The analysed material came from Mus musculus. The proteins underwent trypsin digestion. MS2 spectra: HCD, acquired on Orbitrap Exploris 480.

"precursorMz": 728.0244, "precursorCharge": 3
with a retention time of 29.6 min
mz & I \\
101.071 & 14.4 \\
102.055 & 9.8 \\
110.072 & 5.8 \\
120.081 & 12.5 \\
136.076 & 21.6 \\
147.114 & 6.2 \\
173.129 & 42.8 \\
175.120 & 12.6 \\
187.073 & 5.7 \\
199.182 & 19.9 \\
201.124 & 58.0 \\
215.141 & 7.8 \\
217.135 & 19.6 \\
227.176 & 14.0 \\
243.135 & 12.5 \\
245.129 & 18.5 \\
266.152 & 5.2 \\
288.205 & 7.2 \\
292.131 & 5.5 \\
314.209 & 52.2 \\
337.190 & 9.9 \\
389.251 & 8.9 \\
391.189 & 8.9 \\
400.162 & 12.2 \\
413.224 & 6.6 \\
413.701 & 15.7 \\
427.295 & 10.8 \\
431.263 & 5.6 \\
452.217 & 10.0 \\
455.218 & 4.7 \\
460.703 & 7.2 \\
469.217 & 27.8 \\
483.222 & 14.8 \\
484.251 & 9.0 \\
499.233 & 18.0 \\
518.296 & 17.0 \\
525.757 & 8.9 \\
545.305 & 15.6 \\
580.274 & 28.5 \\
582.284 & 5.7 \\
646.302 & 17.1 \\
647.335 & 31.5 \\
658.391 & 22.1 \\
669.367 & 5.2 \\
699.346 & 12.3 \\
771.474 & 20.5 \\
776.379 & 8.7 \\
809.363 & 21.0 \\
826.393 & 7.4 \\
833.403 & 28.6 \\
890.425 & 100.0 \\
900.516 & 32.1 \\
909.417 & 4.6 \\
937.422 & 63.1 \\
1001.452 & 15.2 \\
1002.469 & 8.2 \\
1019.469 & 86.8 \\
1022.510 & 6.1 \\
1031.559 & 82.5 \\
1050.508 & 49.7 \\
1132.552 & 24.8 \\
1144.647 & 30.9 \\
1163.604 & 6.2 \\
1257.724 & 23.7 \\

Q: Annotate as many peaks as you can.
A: 101.071 [imm Q] | 102.055 [imm E] | 110.072 [imm H] | 120.081 [imm F] | 136.076 [imm Y] | 175.120 [y1] | 187.073 [EG internal] | 199.182 [LL-CO internal] | 215.141 [TL internal] | 227.176 [LL internal] | 243.135 [LE internal] | 288.205 [y2] | 292.131 [YQ internal] | 389.251 [y3] | 400.162 [b3] | 460.703 [b7-NH3^2] | 469.217 [b7^2] | 499.233 [b4] | 518.296 [y4] | 525.757 [b8^2] | 646.302 [b5] | 647.335 [y5] | 776.379 [y6] | 809.363 [b6] | 833.403 [y7] | 890.425 [y8] | 937.422 [b7] | 1001.452 [y9-H2O] | 1019.469 [y9] | 1022.510 [a8] | 1050.508 [b8] | 1132.552 [y10]

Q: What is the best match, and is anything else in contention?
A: N[Deamidated]FHVFYQLLEGGEEETLR
Confidence in the match: 95%

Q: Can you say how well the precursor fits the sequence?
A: Calc. m/z 728.0199, error +6.2 ppm.

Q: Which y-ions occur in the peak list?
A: y1, y2, y3, y4, y5, y6, y7, y8, y9 and y10.

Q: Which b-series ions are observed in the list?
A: b3, b4, b5, b6, b7 and b8.

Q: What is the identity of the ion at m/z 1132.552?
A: The ion observed at m/z 1132.552 is y10. It represents the last 10 residues (LEGGEEETLR), charge 1+.